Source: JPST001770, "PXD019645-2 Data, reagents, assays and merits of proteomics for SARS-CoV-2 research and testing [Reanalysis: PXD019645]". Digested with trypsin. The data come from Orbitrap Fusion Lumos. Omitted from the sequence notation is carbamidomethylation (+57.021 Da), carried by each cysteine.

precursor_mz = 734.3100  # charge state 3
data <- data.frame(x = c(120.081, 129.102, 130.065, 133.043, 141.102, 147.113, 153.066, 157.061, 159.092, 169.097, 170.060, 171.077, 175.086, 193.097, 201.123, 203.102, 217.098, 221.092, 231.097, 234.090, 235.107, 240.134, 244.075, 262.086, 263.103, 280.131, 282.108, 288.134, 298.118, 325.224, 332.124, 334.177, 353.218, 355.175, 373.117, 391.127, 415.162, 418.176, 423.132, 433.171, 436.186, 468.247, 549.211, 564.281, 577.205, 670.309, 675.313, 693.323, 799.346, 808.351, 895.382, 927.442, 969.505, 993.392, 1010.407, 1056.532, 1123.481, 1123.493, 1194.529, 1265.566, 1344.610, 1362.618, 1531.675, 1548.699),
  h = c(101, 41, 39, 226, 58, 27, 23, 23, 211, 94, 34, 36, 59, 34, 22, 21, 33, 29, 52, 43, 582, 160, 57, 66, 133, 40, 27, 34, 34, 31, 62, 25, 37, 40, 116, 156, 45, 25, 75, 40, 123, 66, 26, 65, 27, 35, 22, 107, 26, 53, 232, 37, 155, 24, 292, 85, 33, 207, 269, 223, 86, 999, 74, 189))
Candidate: DFCTEWPAALDSDEKCEK (very high, 99%)
Modified residues: only the fixed ones
Molecular formula: C93H137N23O35S2
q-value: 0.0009
Measured neutral mass: 2199.908 Da
Residues whose order the peaks leave open: D1-F2, T4-E5, C16-E17
Assignments: {"1362.618": "y12", "235.107": "a2", "1010.407": "y8", "1194.529": "y10", "895.382": "y7", "133.043": "immonium C(cam)", "1265.566": "y11", "159.092": "immonium W", "1123.493": "y9", "1548.699": "y13", "240.134": "internal-PAA", "391.127": "internal-CTE", "263.103": "b2", "436.186": "y3", "373.117": "internal-CTE-H2O", "693.323": "y5", "120.081": "immonium F", "169.097": "internal-PA", "1344.610": "y12-H2O", "423.132": "b3", "1531.675": "y13-NH3", "262.086": "internal-CT", "468.247": "internal-PAALD", "564.281": "y4", "141.102": "internal-PA-CO", "244.075": "internal-CT-H2O", "808.351": "y6", "231.097": "internal-TE", "234.090": "internal-CT-CO", "129.102": "y1-H2O", "355.175": "internal-WPA", "353.218": "internal-PAAL", "147.113": "y1", "577.205": "internal-CTEW", "418.176": "y3-H2O", "675.313": "y5-H2O", "203.102": "internal-TE-CO"}